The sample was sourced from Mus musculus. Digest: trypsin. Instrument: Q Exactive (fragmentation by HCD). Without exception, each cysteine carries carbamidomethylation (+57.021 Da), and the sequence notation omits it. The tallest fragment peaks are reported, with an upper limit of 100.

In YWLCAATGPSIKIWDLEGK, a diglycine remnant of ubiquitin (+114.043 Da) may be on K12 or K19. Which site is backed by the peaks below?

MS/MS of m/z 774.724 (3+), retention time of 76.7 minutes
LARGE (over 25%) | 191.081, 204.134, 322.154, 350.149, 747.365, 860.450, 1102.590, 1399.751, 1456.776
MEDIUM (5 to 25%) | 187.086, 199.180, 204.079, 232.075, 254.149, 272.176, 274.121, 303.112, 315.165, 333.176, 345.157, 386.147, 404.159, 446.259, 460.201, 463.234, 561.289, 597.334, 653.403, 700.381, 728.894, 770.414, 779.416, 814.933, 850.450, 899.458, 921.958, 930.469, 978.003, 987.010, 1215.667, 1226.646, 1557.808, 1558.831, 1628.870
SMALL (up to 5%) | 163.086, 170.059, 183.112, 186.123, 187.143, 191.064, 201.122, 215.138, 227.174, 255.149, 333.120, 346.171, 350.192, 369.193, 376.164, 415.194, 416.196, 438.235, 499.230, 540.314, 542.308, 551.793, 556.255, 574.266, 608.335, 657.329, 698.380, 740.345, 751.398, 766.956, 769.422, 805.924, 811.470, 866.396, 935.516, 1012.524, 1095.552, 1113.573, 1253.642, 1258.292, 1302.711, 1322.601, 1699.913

It is on K12, making the peptide YWLCAATGPSIK(gg)IWDLEGK. With the modification on K12 there is a fit to y2+ at 204.134, y6+ at 747.365 and y7+ at 860.450; with it on K19 there is not.

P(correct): 98%
Annotation: 204.134 y2+, 333.176 y3+, 446.259 y4+, 561.289 y5+, 747.365 y6+, 860.450 y7+, 1102.590 y8+, 551.793 y8++, 1215.667 y9+, 608.335 y9++, 1302.711 y10+, 1399.751 y11+, 700.381 y11++, 1456.776 y12+, 728.894 y12++, 1557.808 y13+, 779.416 y13++, 1628.870 y14+, 814.933 y14++, 1699.913 y15+, 850.450 y15++, 930.469 y16++, 987.010 y17++, 350.149 b2+, 463.234 b3+, 866.396 b7+, 186.123 y2-H2O+, 315.165 y3-H2O+, 770.414 y13-H2O++, 805.924 y14-H2O++, 921.958 y16-NH3++, 978.003 y17-H2O++, 322.154 a2+, 183.112 int SI-H2O, 201.122 int SI, 204.079 int CA-CO, 232.075 int CA, 274.121 int LC, 303.112 int CAA, 345.157 int LCA, 404.159 int CAAT, 415.194 int IWD, 416.196 int LCAA, 460.201 int WLC, 540.314 int PSIK(gg), 542.308 int K(gg)IW